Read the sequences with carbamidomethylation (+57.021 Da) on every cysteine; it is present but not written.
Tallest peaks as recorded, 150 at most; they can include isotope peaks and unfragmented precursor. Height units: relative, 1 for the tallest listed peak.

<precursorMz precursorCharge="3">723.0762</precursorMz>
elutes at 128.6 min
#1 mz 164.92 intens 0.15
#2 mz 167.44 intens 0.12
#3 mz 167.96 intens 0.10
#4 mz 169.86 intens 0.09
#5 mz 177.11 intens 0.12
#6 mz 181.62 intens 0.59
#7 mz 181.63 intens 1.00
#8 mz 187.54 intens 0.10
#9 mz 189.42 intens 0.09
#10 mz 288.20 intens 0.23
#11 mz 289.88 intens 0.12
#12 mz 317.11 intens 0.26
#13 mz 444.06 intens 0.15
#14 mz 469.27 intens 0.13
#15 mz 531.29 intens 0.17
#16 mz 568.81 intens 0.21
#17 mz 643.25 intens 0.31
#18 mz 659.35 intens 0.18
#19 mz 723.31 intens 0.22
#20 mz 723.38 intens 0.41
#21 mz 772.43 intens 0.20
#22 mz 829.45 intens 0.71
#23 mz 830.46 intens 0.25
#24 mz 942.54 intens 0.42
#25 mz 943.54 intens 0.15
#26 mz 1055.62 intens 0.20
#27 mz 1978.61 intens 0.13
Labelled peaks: 288.20 y2 | 317.11 b3 | 531.29 y4 | 659.35 y5 | 772.43 y6 | 829.45 y7 | 830.46 y7 isotope | 942.54 y8 | 943.54 y8 isotope | 1055.62 y9
First choice: DSNLTLLNQLLLGLQQDLR
How sure: fairly confident
PTMs: none
Molecular formula: C94H163N27O31
Calculated monoisotopic mass: 2166.2008 Da
Mass error: +2.7 ppm
Explained intensity: 41%
Bonds covered: 8 of 18

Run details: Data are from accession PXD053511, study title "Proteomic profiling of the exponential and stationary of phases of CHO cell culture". Organism: Cricetulus griseus. Sample conditions: strain: CHO-K1GS (non-antibody producing); material: cell pellet; medium: CD FortiCHO with 4 mM L-glutamine; treatment: cycloheximide before harvest; dose: 100 µg/ml for 5 min; time: 96 h (exponential phase). Proteins were cut into peptides with trypsin. Spectra were acquired by HCD fragmentation; the instrument was Orbitrap Eclipse.